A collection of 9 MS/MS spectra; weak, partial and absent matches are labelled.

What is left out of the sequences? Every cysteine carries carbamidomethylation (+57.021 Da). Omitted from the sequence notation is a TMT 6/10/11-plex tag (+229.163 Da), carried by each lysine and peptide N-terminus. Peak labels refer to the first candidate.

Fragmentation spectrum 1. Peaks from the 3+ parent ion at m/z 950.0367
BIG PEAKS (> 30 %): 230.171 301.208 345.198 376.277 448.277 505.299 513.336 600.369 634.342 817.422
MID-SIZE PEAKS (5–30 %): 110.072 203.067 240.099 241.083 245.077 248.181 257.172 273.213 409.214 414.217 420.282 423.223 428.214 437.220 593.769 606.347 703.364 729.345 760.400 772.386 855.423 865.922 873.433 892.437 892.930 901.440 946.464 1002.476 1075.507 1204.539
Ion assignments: none made
Possible identities: not identified

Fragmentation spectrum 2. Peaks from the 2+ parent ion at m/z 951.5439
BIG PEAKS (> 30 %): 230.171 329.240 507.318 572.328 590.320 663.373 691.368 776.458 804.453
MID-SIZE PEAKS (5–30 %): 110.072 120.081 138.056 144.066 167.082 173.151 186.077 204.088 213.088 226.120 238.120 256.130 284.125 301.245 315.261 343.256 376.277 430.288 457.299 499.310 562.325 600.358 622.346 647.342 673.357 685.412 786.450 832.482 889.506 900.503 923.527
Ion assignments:
y1+ +K 376.28
y2+ +M 507.32
y3+ +D 622.35
y5+ +PL 832.48
y6+ +G 889.51
b1+ +L 343.26
b2+ +N 457.30
b3+ +N(+0.98) 572.33
b4+ +I 685.41
b6+ +TN 900.50
a1+ 315.26
cleaved tag 230.17
Possible identities: {"LNN(+0.98)ITNIGPLDMK": "probable, 95%"}
Error: +1.8 ppm | Explained intensity: 33% | Bond coverage: 10 of 12

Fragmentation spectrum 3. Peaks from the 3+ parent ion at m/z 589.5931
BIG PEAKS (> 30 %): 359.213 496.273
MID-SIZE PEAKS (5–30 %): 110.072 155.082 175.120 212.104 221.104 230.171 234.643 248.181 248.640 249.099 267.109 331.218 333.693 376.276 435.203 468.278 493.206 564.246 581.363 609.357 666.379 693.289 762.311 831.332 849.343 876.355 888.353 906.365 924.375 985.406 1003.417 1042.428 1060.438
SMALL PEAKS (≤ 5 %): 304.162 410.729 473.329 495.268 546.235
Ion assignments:
y1+ +R 175.12
y2+ +E 304.16
y3+ +M 435.20
y4+ +E 564.25
y5+ +Q(+0.98) 693.29
b1+ +E 359.21
b2+ +H 496.27
b2++ 248.64
b3+ +L 609.36
b4+ +G 666.38
b4++ 333.69
b6++ +PG 410.73
y4-H2O+ 546.24
y6-H3PO4+ 762.31
y7-H3PO4+ 849.34
y8-H3PO4+ 906.37
y9-H3PO4+ 1003.42
y10-H3PO4+ 1060.44
a1+ 331.22
a2+ 468.28
a3+ 581.36
internal-GP 155.08
internal-GPG 212.10
imm. H 110.07
cleaved tag 230.17
Possible identities: {"EHLGPGSS(+79.97)Q(+0.98)EMER": "probable, 85%", "EHLGPGS(+79.97)SQ(+0.98)EMER": "outside chance, 15%"}
Error: +1.7 ppm | Explained intensity: 73% | Bond coverage: 10 of 12

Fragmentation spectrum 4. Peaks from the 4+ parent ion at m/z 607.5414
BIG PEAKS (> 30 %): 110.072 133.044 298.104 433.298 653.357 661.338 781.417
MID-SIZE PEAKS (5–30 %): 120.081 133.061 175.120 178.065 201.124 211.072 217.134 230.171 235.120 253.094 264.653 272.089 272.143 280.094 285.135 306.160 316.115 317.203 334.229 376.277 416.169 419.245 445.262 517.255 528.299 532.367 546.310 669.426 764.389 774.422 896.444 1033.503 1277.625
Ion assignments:
y1+ +R 175.12
y2+ +M 306.16
y3+ +L 419.25
y5+ +PH 653.36
y6+ +Q 781.42
y7+ +D 896.44
y8+ +H 1033.50
y8++ 517.26
y10+ +PF 1277.63
b1+ +S 317.20
b2+ +Q 445.26
b3+ +T 546.31
b4+ +N(+0.98) 661.34
b5+ +L 774.42
y6-NH3+ 764.39
b3-H2O+ 528.30
internal-PH 235.12
internal-HD 253.09
internal-FH 285.14
imm. H 110.07
imm. F 120.08
imm. C(cam) 133.04
cleaved tag 230.17
Possible identities: {"SQTN(+0.98)LTDCPFHDQPHLMR": "secure, 99%"}
Error: +2.3 ppm | Explained intensity: 67% | Bond coverage: 13 of 17

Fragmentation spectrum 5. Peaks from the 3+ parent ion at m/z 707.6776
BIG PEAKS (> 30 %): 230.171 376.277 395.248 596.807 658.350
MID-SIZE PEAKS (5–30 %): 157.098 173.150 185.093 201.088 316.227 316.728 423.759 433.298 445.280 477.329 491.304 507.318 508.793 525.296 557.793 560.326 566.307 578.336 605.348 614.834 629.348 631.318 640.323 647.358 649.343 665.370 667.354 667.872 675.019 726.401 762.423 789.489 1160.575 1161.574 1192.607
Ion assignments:
y1+ +K 376.28
y2+ +D 491.30
y3+ +S 578.34
y4+ +S 665.37
y5+ +P 762.42
b3+ +KSD 789.49
b3++ 395.25
b4++ +G 423.76
b7+ +ACD 1192.61
b7++ 596.81
y3-H2O+ 560.33
y4-H2O+ 647.36
b8-H3PO4++ 631.32
p-H3PO4+++ 675.02
cleaved tag 230.17
Possible identities: {"KSDGACDS(+79.97)PSSDK": "secure, 99%"}
Error: +2.1 ppm | Explained intensity: 51% | Bond coverage: 8 of 12

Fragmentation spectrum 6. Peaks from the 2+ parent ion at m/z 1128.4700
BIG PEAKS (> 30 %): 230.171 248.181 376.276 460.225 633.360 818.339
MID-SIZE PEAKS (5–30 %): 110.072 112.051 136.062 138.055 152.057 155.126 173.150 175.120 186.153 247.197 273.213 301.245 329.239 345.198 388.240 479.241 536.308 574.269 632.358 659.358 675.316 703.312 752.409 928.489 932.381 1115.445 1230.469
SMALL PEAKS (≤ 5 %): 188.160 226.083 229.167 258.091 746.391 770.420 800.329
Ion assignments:
y1+ +K 376.28
y2+ +C 536.31
y3+ +P 633.36
y4+ +H 770.42
y6+ +GT 928.49
b1+ +D 345.20
b2+ +D 460.23
b3+ +N 574.27
b4+ +E 703.31
b5+ +D 818.34
b6+ +N 932.38
y4-H2O+ 752.41
b5-H2O+ 800.33
b8-H3PO4+ 1115.45
b9-H3PO4+ 1230.47
a4+ 675.32
internal-PC 258.09
imm. H 110.07
cleaved tag 230.17
Possible identities: {"DDNEDNS(+79.97)NDGTHPCK": "secure, 99%"}
Error: +2.3 ppm | Explained intensity: 68% | Bond coverage: 11 of 14

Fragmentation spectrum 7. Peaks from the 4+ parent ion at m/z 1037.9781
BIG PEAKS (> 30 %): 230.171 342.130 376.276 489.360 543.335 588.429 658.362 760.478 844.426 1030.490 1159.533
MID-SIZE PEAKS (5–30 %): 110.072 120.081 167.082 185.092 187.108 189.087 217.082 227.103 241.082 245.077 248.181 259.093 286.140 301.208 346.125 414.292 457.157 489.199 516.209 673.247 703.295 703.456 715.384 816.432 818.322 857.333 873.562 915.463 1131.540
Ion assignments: none made
Possible identities: no peptide assigned

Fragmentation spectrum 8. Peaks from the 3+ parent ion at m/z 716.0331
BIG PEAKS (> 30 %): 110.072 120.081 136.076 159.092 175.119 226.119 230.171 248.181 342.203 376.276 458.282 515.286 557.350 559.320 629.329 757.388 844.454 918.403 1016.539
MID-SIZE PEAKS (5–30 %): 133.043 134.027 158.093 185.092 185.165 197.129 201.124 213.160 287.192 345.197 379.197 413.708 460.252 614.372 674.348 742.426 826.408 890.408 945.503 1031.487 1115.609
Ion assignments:
y1+ +R 175.12
y4+ +LGN(+0.98) 460.25
y5+ +V 559.32
y6+ +D 674.35
y8+ +GL 844.45
y9+ +T 945.50
y10+ +A 1016.54
y11+ +V 1115.61
b1+ +G 287.19
b3+ +PM 515.29
b4+ +N 629.33
b6+ +Q(+0.98)C 918.40
b7+ +L 1031.49
y1-NH3+ 158.09
a6+ 890.41
imm. C(cam) 133.04
cleaved tag 230.17
Possible identities: {"GPMNQ(+0.98)CLVATGLDVLGN(+0.98)R": "probable, 95%"}
Error: +0.6 ppm | Explained intensity: 46% | Bond coverage: 12 of 17

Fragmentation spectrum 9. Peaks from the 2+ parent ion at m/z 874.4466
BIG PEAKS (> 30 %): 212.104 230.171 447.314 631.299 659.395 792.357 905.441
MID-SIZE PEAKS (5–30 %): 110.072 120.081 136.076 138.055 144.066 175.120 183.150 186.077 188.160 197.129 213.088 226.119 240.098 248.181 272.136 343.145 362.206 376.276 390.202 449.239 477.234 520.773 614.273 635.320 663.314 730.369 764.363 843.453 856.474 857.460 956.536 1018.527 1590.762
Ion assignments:
y1+ +R 175.12
y5+ 631.30
y6+ +V 730.37
y7+ +L 843.45
y8+ +I 956.54
b1+ +C 390.20
b2+ +S 477.23
b3+ +W 663.31
b4+ +E 792.36
b5+ +I 905.44
b6+ +L 1018.53
y2-NH3+ 272.14
y5-NH3+ 614.27
a1+ 362.21
a2+ 449.24
a3+ 635.32
a4+ 764.36
internal-VP 197.13
internal-PN 212.10
internal-PNM 343.15
cleaved tag 230.17
Possible identities: {"CSWEILVPNMNR": "secure, 99%"}
Error: +2.2 ppm | Explained intensity: 62% | Bond coverage: 8 of 11

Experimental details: The sample was obtained from Mus musculus.